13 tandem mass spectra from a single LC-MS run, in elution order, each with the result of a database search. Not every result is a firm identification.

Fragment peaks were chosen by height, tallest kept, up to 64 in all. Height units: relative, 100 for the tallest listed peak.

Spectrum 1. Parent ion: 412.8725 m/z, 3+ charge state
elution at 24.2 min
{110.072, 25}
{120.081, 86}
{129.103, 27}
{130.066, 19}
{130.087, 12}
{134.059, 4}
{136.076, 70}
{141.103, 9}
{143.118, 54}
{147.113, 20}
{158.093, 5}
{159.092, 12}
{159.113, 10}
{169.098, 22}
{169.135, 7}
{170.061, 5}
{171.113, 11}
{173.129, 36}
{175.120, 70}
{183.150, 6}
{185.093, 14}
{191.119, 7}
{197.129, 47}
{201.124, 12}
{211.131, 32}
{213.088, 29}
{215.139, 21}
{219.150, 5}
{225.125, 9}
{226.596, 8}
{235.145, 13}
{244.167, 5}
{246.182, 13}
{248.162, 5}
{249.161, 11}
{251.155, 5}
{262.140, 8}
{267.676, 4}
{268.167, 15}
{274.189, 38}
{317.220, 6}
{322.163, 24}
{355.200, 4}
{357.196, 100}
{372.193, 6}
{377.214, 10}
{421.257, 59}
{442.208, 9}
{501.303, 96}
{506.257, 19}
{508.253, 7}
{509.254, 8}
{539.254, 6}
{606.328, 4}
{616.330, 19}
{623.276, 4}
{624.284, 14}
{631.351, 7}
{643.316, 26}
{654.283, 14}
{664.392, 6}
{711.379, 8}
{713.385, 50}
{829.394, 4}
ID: VYLW(diox)HETTR (35%)
What each peak is: imm(H) = 110.072, imm(Y) = 136.076, y1-NH3+ = 158.093, imm(W) = 159.092, y1+ = 175.120, a2+ = 235.145, y5++ = 322.163, y3+ = 377.214, y4+ = 506.257, y5+ = 643.316

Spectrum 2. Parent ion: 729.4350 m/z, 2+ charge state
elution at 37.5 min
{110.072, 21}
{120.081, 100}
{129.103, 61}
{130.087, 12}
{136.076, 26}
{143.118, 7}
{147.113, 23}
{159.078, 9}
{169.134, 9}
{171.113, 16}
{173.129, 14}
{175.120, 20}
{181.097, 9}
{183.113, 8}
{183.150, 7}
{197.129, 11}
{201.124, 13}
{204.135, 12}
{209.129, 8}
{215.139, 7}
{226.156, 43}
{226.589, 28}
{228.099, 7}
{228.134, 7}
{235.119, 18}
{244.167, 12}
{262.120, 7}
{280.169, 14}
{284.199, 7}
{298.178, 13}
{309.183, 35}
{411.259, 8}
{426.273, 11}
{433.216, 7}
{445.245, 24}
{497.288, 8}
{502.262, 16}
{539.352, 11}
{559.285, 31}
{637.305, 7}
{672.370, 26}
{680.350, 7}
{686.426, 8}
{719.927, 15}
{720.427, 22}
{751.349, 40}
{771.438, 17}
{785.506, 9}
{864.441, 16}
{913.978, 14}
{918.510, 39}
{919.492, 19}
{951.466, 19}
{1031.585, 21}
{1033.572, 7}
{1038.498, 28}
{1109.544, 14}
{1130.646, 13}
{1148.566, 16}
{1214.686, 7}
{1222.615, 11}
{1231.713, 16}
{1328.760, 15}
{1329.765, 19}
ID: KPTVIFVLGGPGSGK selected as M+1 (99%)
Explained intensity: 60% | Cleavages seen: 12 of 14
What each peak is: imm(F) = 120.081, y1-H2O+ = 129.103, y1-NH3+ = 130.087, internal-LG-CO = 143.118, y1+ = 147.113, internal-LG = 171.113, internal-TV-CO = 173.129, internal-TV-H2O = 183.113, internal-TV = 201.124, y2+ = 204.135, b2-NH3+ = 209.129, b2+ = 226.156, internal-LGG = 228.134, internal-PTV-H2O = 280.169, internal-PTV = 298.178, internal-PTVI = 411.259, b4+ = 426.273, y5+ = 445.245, y6+ = 502.262, b5+ = 539.352, y7+ = 559.285, y8+ = 672.370, b6+ = 686.426, parent-H2O++ = 719.927, parent-NH3++ = 720.427, y9+ = 771.438, b7+ = 785.506, y10+ = 918.510, y11+ = 1031.585, y12+ = 1130.646, y13-NH3+ = 1214.686, y13+ = 1231.713, y14+ = 1328.760, y14+ iso1 = 1329.765

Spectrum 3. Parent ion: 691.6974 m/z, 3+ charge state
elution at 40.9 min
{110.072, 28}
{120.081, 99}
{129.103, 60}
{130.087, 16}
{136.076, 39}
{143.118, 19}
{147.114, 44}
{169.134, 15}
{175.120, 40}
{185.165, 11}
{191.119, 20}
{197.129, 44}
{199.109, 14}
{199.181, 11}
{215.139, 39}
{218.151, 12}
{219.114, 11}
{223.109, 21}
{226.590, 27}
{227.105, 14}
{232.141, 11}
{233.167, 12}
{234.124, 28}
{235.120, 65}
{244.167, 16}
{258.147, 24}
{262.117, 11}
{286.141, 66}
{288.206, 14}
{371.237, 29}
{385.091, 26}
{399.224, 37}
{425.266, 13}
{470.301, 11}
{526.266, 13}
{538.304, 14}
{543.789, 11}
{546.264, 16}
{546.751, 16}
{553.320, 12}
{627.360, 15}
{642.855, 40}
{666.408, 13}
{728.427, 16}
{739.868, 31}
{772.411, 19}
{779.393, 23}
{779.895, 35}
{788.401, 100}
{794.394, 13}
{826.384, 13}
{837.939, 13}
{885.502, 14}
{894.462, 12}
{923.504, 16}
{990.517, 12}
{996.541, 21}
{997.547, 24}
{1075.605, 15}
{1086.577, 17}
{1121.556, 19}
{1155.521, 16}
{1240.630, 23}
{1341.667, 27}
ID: N(deam)GLLVPHTTTDQELQHLR (95%)
Mass error: +2.6 ppm | Explained intensity: 35% | Cleavages seen: 12 of 17
What each peak is: imm(H) = 110.072, y1+ = 175.120, a3+ = 258.147, b3+ = 286.141, y2+ = 288.206, b4+ = 399.224, y3+ = 425.266, y4+ = 553.320, y5+ = 666.408, y12++ = 739.868, y13-H2O++ = 779.393, y13-NH3++ = 779.895, y13++ = 788.401, y14++ = 837.939, y15++ = 894.462, y7+ = 923.504, y9-H2O+ = 1121.556, y10+ = 1240.630, y11+ = 1341.667

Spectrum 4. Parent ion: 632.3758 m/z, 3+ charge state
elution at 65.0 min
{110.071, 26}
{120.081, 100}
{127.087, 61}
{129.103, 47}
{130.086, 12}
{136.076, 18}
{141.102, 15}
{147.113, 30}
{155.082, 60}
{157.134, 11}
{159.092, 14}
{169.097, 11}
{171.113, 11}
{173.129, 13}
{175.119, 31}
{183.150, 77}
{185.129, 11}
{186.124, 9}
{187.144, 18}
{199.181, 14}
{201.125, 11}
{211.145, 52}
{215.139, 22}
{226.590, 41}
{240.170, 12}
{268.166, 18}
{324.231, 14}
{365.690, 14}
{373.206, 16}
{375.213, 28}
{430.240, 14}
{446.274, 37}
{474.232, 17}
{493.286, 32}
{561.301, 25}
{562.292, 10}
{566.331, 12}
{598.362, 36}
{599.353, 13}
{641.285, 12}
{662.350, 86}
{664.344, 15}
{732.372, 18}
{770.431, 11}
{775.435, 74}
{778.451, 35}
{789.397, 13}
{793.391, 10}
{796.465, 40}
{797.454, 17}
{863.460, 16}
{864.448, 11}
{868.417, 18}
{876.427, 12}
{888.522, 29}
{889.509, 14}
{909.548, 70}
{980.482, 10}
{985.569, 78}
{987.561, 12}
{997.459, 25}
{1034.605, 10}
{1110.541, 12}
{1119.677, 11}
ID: KGLLADPTLPLLTDSALR selected as M+1 (99%)
Explained intensity: 38% | Cleavages seen: 10 of 17
What each peak is: b3-H2O++ = 141.102, b2-NH3+ = 169.097, y1+ = 175.119, b2+ = 186.124, internal-LPL = 324.231, y4+ = 446.274, y9++ = 493.286, y5+ = 561.301, b6+ = 598.362, y6+ = 662.350, y7+ = 775.435, b8-H2O+ = 778.451, b8+ = 796.465, y8+ = 888.522, b9+ = 909.548, y9+ = 985.569, b11+ = 1119.677

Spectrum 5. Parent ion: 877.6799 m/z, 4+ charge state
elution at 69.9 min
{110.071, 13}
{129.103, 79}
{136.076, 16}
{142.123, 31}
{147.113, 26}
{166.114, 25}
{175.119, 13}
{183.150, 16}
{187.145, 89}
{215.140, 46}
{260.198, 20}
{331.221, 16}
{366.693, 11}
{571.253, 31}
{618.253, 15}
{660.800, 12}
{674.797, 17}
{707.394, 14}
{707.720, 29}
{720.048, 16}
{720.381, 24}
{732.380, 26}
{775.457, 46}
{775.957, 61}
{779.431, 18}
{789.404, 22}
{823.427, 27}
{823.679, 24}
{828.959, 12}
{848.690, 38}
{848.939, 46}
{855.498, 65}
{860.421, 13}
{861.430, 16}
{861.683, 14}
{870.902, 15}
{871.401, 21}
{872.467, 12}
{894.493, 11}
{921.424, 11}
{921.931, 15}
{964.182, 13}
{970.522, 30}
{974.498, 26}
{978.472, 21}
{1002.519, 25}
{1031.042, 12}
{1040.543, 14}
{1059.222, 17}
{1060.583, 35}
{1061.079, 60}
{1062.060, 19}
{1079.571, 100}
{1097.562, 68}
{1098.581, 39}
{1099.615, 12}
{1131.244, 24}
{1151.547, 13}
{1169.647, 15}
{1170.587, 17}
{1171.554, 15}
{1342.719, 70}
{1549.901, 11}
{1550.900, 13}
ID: KM(ox)DNC(cam)KPC(cam)GGAIPLC(cam)MVGEFNLPLDIIDRR selected as M+2 (85%)
Explained intensity: 18% | Cleavages seen: 9 of 29
What each peak is: y2++ = 166.114, y1+ = 175.119, y2+ = 331.221, b11++ = 618.253, b12++ = 674.797, y18+++ = 720.048, y18+++ iso1 = 720.381, y13++ = 779.431, y14++ = 828.959, y15++ = 894.493, y16++ = 974.498, y17++ = 1031.042, y18++ = 1079.571

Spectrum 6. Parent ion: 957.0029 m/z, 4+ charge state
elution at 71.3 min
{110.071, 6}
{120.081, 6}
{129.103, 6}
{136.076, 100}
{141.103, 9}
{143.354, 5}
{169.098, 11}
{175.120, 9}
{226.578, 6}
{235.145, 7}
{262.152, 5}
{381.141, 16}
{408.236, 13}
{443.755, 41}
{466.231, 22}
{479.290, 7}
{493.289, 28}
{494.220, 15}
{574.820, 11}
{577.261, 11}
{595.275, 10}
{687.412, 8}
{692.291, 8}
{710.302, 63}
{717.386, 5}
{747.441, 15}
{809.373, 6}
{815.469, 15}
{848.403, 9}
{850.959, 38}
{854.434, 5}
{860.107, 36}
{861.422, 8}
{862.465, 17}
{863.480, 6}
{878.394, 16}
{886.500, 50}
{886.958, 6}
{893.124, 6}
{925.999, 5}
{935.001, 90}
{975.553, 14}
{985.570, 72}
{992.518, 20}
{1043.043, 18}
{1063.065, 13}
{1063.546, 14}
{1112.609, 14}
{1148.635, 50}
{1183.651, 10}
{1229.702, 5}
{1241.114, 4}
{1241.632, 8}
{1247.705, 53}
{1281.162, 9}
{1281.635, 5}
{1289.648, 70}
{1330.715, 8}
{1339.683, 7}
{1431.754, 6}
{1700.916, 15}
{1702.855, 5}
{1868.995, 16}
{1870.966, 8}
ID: KGSITSIQAVYVPAD(-h2o)DLTDPAPATTFAHLDATTVLSR (45%); KGSITSIQAVYVPADD(-h2o)LTDPAPATTFAHLDATTVLSR (45%)
What each peak is, assuming the first: imm(H) = 110.071, imm(F) = 120.081, imm(Y) = 136.076, b2-NH3+ = 169.098, y1+ = 175.120, b5-H2O++ = 235.145, y2+ = 262.152, internal-PAD(-h2o)D = 381.141, b8++ = 408.236, b9++ = 443.755, b10++ = 493.289, b11++ = 574.820, internal-PAD(-h2o)DLT = 595.275, b7+ = 687.412, y7+ = 747.441, b8+ = 815.469, y16++ = 850.959, y25+++ = 860.107, y8+ = 862.465, b9+ = 886.500, y26+++ = 893.124, y18-H2O++ = 925.999, y18++ = 935.001, y9+ = 975.553, b10+ = 985.570, y19++ = 992.518, y20++ = 1043.043, y10+ = 1112.609, b11+ = 1148.635, y11+ = 1183.651, b12-H2O+ = 1229.702, y24++ = 1241.114, b12+ = 1247.705, y25++ = 1289.648, y12+ = 1330.715, y13+ = 1431.754, y16+ = 1700.916, y18+ = 1868.995

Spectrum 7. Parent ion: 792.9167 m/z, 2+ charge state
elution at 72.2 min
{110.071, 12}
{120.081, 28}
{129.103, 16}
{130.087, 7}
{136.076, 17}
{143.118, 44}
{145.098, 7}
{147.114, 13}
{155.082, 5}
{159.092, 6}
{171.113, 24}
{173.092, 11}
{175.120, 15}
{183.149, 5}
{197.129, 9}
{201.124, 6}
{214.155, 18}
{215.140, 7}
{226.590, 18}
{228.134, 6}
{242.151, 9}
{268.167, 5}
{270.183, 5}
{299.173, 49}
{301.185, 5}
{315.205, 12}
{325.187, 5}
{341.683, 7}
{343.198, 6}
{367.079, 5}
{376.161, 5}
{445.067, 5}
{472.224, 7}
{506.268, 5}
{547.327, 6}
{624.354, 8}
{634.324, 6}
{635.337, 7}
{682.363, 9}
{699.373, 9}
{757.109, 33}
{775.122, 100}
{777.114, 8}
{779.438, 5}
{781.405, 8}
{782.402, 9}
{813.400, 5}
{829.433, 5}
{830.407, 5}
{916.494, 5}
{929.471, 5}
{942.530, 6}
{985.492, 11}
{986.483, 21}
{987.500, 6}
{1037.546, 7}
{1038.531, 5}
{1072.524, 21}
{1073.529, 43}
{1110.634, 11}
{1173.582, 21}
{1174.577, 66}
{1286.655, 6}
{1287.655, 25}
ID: GIQITSGFFQIW(diox)R (90%)
Mass error: +5.8 ppm | Explained intensity: 29% | Cleavages seen: 8 of 12
What each peak is: imm(F) = 120.081, a2+ = 143.118, imm(W) = 159.092, b2+ = 171.113, y1+ = 175.120, b3+ = 299.173, internal-QIT-H2O = 325.187, internal-QIT = 343.198, y2-NH3+ = 376.161, y3+ = 506.268, y5+ = 781.405, y7+ = 985.492, y8+ = 1072.524, y9+ = 1173.582, y10+ = 1286.655

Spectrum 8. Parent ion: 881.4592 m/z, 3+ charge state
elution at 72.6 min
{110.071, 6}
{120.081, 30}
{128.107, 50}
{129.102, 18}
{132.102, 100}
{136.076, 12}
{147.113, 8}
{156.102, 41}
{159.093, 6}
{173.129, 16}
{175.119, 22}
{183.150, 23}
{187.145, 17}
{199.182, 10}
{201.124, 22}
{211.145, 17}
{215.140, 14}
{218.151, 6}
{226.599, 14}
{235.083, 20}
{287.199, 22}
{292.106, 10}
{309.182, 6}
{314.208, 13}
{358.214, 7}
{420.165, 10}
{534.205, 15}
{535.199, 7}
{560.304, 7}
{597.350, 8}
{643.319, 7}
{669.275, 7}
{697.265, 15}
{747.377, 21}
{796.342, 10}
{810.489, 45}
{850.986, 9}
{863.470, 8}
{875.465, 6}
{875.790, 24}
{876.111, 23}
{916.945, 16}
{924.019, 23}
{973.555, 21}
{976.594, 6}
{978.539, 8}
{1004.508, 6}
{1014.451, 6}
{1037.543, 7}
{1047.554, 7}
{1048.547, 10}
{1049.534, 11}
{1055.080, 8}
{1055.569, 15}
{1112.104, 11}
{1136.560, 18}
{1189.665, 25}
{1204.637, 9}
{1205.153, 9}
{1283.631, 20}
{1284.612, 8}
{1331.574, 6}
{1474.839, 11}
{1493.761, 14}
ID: HN(-nh3)GQNYVFALLTGYRDPPAGISIR (40%)
What each peak is: imm(H) = 110.071, imm(F) = 120.081, imm(Y) = 136.076, y1+ = 175.119, b2+ = 235.083, b3+ = 292.106, internal-ISI = 314.208, y3-NH3+ = 358.214, b4+ = 420.165, b5+ = 534.205, a6+ = 669.275, b6+ = 697.265, b7+ = 796.342, y8+ = 810.489, parent-H2O+++ = 875.465, parent-NH3+++ = 875.790, b16++ = 916.945, y17++ = 924.019, y18++ = 973.555, b9+ = 1014.451, y19++ = 1055.080, y20++ = 1112.104, y22++ = 1204.637

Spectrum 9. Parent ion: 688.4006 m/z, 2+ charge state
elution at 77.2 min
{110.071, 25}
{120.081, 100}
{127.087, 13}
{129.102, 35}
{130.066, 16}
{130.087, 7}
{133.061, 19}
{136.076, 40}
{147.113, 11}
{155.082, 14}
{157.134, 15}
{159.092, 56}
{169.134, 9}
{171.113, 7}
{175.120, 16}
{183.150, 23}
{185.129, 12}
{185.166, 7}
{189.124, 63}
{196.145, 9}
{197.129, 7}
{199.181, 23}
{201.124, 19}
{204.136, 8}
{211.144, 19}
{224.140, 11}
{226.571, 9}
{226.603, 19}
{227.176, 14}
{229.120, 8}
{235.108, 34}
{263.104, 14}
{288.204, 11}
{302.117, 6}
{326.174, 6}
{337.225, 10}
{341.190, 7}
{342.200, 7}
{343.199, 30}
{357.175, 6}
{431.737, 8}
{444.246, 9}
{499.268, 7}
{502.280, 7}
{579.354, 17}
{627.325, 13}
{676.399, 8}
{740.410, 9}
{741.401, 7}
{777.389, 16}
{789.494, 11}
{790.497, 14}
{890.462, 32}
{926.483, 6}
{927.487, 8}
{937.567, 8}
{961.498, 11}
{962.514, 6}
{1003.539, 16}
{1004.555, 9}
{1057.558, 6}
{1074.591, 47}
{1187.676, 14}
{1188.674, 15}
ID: YKELQDIIAILG (75%)
What each peak is: imm(Y) = 136.076, y2-H2O+ = 171.113, y2+ = 189.124, b8++ = 502.280, b6+ = 777.389, b7+ = 890.462, y9-H2O+ = 937.567, b8+ = 1003.539, b9-NH3+ = 1057.558, b9+ = 1074.591, b10+ = 1187.676, b10+ iso1 = 1188.674

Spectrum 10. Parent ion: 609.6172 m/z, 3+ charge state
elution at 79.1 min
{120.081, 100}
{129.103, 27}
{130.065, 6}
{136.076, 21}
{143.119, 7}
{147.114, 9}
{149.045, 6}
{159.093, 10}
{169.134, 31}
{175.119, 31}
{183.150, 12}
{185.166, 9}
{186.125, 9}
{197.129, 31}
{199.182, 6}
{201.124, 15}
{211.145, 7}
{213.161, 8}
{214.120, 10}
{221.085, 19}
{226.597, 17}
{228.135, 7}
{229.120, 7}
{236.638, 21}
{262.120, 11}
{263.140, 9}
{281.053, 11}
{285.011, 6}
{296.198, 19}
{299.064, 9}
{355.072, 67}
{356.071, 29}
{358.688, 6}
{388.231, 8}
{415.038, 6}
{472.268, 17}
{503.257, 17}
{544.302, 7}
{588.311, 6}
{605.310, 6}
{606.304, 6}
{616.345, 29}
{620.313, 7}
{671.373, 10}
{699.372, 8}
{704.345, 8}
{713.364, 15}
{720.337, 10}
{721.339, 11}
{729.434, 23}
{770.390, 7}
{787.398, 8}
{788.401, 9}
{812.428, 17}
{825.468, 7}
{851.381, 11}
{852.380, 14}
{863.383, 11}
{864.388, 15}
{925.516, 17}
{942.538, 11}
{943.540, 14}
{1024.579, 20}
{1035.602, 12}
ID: DEKDLFDIMDDW(ox)LR (35%)
What each peak is: imm(F) = 120.081, imm(W) = 159.093, y1+ = 175.119, y3-H2O+ = 472.268, y4+ = 605.310, y5+ = 720.337, y6+ = 851.381, b7+ = 863.383

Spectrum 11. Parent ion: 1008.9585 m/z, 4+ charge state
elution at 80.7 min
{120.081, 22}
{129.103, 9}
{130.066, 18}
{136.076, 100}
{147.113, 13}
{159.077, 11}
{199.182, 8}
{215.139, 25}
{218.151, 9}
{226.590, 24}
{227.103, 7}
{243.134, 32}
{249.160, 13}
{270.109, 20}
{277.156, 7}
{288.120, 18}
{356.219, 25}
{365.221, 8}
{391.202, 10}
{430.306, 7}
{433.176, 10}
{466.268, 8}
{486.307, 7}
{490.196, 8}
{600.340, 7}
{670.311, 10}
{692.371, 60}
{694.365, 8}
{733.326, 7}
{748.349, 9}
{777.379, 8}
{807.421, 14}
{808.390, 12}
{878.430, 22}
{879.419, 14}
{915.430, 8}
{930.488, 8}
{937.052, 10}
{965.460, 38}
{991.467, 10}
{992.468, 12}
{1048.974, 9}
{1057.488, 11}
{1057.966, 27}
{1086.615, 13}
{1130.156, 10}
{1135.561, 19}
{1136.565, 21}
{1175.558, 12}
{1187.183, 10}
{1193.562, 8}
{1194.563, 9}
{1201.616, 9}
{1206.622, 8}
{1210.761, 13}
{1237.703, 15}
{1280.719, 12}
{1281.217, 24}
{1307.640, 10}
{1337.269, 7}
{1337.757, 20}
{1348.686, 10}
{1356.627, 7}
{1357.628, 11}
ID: YLGPFSENTPSYLTGEYPGDYGW(ox)DTAGLSADPETFAK (20%); YLGPFSENTPSYLTGEYP(ox)GDYGWDTAGLSADPETFAK (15%)
What each peak is, assuming the first: imm(F) = 120.081, y1-H2O+ = 129.103, imm(Y) = 136.076, y1+ = 147.113, internal-TG = 159.077, internal-LT = 215.139, y2+ = 218.151, internal-PE = 227.103, a2+ = 249.160, internal-PGD = 270.109, b2+ = 277.156, internal-TGE = 288.120, y3+ = 365.221, internal-YPGD = 433.176, y4+ = 466.268, internal-W(ox)DTA = 490.196, y6+ = 692.371, y8+ = 878.430, y9+ = 965.460, b9-H2O+ = 991.467, b9-H2O+ iso1 = 992.468, y20-NH3++ = 1048.974, y20++ = 1057.488, y11+ = 1135.561, y11+ iso1 = 1136.565, b11-H2O+ = 1175.558, b11+ = 1193.562, b11+ iso1 = 1194.563, y12+ = 1206.622, y13+ = 1307.640, b12+ = 1356.627, b12+ iso1 = 1357.628

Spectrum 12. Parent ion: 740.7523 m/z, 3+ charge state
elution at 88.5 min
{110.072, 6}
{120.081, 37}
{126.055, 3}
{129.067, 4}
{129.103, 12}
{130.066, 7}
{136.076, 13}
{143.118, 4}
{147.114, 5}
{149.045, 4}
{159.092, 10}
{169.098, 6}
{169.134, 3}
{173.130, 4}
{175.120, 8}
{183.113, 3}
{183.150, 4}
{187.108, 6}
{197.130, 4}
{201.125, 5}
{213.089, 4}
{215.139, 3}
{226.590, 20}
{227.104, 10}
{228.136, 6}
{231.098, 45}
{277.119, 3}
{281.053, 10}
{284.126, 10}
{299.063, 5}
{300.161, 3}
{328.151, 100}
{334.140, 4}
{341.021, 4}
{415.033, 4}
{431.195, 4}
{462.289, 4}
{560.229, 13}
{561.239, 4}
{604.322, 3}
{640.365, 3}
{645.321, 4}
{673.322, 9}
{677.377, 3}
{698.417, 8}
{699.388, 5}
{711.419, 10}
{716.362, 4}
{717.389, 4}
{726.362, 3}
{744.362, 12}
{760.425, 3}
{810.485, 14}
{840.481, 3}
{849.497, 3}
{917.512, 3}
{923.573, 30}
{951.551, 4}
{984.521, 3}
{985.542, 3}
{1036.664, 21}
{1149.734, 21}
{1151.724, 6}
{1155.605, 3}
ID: KGALNVGAVLILPEGFELAPPD (90%)
Mass error: +6.7 ppm | Explained intensity: 58% | Cleavages seen: 7 of 21
What each peak is: b3-H2O++ = 120.081, internal-GA = 129.067, b2-NH3+ = 169.098, y2-H2O+ = 213.089, internal-PE = 227.104, internal-LN = 228.136, y2+ = 231.098, internal-FE = 277.119, internal-PEG = 284.126, y3+ = 328.151, internal-EGF = 334.140, internal-PEGF = 431.195, b10++ = 462.289, internal-PEGFEL = 673.322, b8+ = 711.419, b9+ = 810.485, b10+ = 923.573, b11+ = 1036.664, b12+ = 1149.734

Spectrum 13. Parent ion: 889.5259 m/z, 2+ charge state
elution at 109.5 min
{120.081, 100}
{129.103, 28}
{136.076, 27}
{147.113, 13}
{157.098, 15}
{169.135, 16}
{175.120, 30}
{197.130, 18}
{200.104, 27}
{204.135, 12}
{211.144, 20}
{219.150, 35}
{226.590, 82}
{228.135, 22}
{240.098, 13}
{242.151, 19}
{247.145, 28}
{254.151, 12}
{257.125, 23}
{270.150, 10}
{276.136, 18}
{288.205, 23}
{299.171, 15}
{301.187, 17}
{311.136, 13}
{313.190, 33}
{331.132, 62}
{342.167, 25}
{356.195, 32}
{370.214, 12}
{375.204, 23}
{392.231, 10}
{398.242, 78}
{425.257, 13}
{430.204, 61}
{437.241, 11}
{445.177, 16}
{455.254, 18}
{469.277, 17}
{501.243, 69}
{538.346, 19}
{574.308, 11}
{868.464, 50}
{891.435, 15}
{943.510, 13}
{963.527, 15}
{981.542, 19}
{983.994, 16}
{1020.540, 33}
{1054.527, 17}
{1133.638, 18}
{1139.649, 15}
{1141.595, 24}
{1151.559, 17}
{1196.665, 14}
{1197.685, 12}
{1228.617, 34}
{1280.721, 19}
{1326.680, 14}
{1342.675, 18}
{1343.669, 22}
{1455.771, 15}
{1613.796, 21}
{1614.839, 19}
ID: (carb)-IAQIIGPVLDVAFPPGK (85%)
Mass error: +13.2 ppm | Explained intensity: 26% | Cleavages seen: 10 of 16
What each peak is: imm(F) = 120.081, a1+ = 129.103, y1+ = 147.113, b1+ = 157.098, y2+ = 204.135, b2+ = 228.135, internal-GPV = 254.151, y3+ = 301.187, internal-AQI = 313.190, b3+ = 356.195, y4+ = 398.242, b4+ = 469.277, y11+ = 1139.649, y12+ = 1196.665

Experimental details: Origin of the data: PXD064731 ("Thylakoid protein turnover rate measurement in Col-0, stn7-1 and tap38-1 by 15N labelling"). Sampled organism(s): Arabidopsis thaliana. Recorded for this sample: strain: Col-0; genotype: wild type; treatment: 15N metabolic labelling. The sample was digested using trypsin. The mass spectrometer used was Orbitrap Exploris 240, with HCD as the fragmentation method.